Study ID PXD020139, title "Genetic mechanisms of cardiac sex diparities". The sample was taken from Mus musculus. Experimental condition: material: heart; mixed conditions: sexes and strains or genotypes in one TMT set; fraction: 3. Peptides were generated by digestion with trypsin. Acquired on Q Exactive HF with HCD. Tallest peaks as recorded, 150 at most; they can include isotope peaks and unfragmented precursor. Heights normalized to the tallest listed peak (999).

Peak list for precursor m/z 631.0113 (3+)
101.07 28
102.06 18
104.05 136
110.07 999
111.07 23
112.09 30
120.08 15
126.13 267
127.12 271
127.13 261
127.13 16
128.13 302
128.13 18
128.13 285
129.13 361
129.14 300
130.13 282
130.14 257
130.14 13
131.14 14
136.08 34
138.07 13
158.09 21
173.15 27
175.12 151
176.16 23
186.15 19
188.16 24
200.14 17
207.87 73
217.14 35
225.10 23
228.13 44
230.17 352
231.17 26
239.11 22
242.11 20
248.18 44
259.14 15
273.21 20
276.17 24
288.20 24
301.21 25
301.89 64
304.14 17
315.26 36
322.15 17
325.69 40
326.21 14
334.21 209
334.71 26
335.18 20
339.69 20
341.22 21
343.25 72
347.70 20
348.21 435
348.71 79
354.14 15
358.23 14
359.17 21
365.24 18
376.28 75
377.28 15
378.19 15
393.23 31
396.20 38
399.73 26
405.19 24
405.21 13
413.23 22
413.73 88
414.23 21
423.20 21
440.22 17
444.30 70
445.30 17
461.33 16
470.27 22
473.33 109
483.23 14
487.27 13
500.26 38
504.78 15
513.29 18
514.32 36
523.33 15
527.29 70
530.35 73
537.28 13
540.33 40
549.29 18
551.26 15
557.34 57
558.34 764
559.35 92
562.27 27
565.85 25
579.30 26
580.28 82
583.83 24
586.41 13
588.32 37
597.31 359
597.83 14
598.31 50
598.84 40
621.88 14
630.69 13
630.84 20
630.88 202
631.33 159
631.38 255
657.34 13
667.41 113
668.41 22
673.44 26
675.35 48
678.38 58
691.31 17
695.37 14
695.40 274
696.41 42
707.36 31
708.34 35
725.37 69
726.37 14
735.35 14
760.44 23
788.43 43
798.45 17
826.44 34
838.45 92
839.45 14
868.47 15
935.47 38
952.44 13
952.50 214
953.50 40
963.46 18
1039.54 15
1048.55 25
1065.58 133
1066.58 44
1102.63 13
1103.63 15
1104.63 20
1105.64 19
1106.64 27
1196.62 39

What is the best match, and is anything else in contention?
{"[+229.1629]-LTNHMINLQPSHTR": 0.99}

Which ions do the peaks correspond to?
101.07 is immonium Q; 104.05 is immonium M; 110.07 is immonium H; 111.07 is immonium H isotope; 112.09 is immonium R-NH3; 126.13 is tag reporter; 127.12 is tag reporter; 127.13 is tag reporter; 127.13 is tag reporter; 128.13 is tag reporter; 128.13 is tag reporter; 128.13 is tag reporter; 129.13 is tag reporter; 129.14 is tag reporter; 130.13 is tag reporter; 130.14 is tag reporter; 130.14 is tag reporter; 131.14 is tag reporter; 158.09 is y1-NH3; 175.12 is y1; 200.14 is internal IN-CO; 225.10 is internal SH; 228.13 is internal IN; 230.17 is intact tag; 231.17 is intact tag isotope; 239.11 is internal HT; 259.14 is y2-NH3; 276.17 is y2; 304.14 is internal PSH-H2O; 315.26 is a1; 322.15 is internal PSH; 339.69 is b4-NH3²⁺; 341.22 is internal INL; 343.25 is b1; 348.21 is b4²⁺; 348.71 is b4²⁺ isotope; 359.17 is internal MIN; 396.20 is y3-NH3; 405.21 is b5-NH3²⁺; 413.23 is y3; 413.73 is b5²⁺; 414.23 is b5²⁺ isotope; 423.20 is internal PSHT; 444.30 is b2; 445.30 is b2 isotope; 470.27 is b6²⁺; 483.23 is y4-NH3; 500.26 is y4; 527.29 is b7²⁺; 530.35 is a3; 540.33 is b3-H2O; 558.34 is b3; 559.35 is b3 isotope; 579.30 is y5-H2O; 580.28 is y5-NH3; 583.83 is b8²⁺; 597.31 is y5; 598.31 is y5 isotope; 667.41 is a4; 668.41 is a4 isotope; 678.38 is b4-NH3; 695.40 is b4; 696.41 is b4 isotope; 707.36 is y6-H2O; 708.34 is y6-NH3; 725.37 is y6; 726.37 is y6 isotope; 798.45 is a5; 826.44 is b5; 838.45 is y7; 839.45 is y7 isotope; 935.47 is y8-NH3; 952.50 is y8; 953.50 is y8 isotope; 1048.55 is y9-NH3; 1065.58 is y9; 1066.58 is y9 isotope; 1196.62 is y10

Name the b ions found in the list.
b1, b2, b3, b4, b5, b6, b7 and b8.